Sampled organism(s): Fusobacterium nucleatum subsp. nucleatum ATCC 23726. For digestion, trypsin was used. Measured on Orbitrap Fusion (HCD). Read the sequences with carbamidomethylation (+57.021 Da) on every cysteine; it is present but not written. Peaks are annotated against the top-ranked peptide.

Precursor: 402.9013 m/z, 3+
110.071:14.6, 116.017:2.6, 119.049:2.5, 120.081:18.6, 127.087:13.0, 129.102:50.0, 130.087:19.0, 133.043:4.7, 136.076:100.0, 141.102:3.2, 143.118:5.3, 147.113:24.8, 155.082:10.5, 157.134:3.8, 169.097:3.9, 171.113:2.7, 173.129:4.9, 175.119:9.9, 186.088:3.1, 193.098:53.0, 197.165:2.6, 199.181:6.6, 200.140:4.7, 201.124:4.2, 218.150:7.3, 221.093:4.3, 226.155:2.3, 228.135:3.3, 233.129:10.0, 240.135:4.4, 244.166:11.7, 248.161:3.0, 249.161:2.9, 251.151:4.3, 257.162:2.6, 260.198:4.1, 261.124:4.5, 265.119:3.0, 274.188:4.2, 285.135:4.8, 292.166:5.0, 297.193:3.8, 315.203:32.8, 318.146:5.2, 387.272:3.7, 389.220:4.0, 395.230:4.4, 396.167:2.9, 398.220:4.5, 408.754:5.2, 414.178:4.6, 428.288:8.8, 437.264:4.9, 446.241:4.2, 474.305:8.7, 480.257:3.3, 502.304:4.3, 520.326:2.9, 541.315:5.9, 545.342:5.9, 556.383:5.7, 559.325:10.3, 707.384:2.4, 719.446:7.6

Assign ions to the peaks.
- y1 +K, 147.113
- y2 +A, 218.150
- y3 +P, 315.203
- y4 +L, 428.288
- y5 +K, 556.383
- y6 +Y, 719.446
- y7++ +P, 408.754
- y8++ +G, 437.264
- b2 +GY, 221.093
- y1-H2O, 129.102
- y1-NH3, 130.087
- y2-H2O, 200.140
- y2-NH3, 201.124
- y3-H2O, 297.193
- a2, 193.098
- int(GP-CO), 127.087
- int(PA-CO), 141.102
- int(IG-CO), 143.118
- int(GP), 155.082
- int(PA), 169.097
- int(IG), 171.113
- int(PY-CO), 233.129
- int(PY), 261.124
- int(YK), 292.166
- int(GPY), 318.146
- int(PYK), 389.220
- int(GPYK), 446.241
- int(PYKL), 502.304
- imm(Y), 136.076

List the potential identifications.
GYIGPYKLPAK (99%)

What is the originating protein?
Proline--tRNA ligase (proS, Q8RIE2), residues 331 to 341.

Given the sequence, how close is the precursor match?
The mass error is +1.0 ppm, as the calculated m/z is 402.9009.

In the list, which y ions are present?
y1, y2, y3, y4, y5, y6, y7 and y8.